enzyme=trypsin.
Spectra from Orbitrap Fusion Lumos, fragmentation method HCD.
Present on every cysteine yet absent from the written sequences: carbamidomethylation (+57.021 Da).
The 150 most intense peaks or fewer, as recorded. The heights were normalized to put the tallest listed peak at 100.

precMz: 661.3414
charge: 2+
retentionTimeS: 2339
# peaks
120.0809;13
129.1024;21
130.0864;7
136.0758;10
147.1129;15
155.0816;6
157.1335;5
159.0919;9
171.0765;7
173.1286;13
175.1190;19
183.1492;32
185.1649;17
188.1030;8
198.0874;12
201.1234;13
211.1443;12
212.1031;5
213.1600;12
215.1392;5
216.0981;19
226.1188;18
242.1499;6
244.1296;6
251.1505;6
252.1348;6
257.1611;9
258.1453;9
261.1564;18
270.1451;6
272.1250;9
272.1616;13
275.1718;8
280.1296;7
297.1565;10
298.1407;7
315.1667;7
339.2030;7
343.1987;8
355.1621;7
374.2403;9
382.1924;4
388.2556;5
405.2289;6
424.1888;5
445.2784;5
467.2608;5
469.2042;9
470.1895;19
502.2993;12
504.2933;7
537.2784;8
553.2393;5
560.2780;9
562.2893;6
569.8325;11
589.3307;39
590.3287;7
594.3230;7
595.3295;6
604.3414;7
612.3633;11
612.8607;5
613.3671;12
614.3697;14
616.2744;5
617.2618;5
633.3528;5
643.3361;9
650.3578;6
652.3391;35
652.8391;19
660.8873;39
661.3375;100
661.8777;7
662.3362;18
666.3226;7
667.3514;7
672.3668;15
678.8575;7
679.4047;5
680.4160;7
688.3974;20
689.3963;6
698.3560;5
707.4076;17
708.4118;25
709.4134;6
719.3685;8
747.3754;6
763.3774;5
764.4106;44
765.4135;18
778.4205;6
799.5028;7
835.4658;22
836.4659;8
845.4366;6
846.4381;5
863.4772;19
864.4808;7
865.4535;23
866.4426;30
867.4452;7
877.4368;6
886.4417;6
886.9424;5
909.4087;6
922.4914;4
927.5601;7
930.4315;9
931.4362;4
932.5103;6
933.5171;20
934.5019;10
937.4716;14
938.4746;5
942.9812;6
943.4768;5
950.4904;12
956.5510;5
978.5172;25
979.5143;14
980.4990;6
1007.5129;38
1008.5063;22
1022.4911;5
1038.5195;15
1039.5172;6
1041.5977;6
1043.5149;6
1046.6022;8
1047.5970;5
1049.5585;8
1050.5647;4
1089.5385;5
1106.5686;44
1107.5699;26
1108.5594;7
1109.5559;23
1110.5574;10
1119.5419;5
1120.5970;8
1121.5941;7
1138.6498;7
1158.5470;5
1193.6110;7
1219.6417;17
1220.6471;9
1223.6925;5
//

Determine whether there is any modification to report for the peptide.
No reportable modification.

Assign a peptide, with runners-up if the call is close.
QSVGDFVSGALNK
Match confidence: very high, 99%
Alternatives: none

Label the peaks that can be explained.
[(120.0809, "imm F"), (129.1024, "y1-H2O"), (130.0864, "y1-NH3"), (147.1129, "y1"), (188.1030, "a2"), (198.0874, "b2-H2O"), (216.0981, "b2"), (242.1499, "int. GAL"), (244.1296, "y2-NH3"), (261.1564, "y2"), (272.1250, "int. VGD"), (297.1565, "b3-H2O"), (298.1407, "b3-NH3"), (315.1667, "b3"), (355.1621, "b4-NH3"), (374.2403, "y3"), (445.2784, "y4"), (469.2042, "b5-H2O"), (470.1895, "b5-NH3"), (502.2993, "y5"), (589.3307, "y6"), (590.3287, "y6 iso1"), (616.2744, "b6-H2O"), (617.2618, "b6-NH3"), (652.3391, "prec-H2O^2"), (652.8391, "prec-H2O^2 iso1"), (661.3375, "prec^2"), (688.3974, "y7"), (689.3963, "y7 iso1"), (835.4658, "y8"), (836.4659, "y8 iso1"), (930.4315, "b10-H2O"), (931.4362, "b10-H2O iso1"), (950.4904, "y9"), (1007.5129, "y10"), (1043.5149, "b11-H2O"), (1158.5470, "b12-NH3"), (1193.6110, "y12")]

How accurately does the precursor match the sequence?
Computed m/z 661.3410, giving +0.7 ppm error.

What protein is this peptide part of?
Rho GTPase-activating protein 11A (ARHGAP11A, Q6P4F7), residues 284 to 296.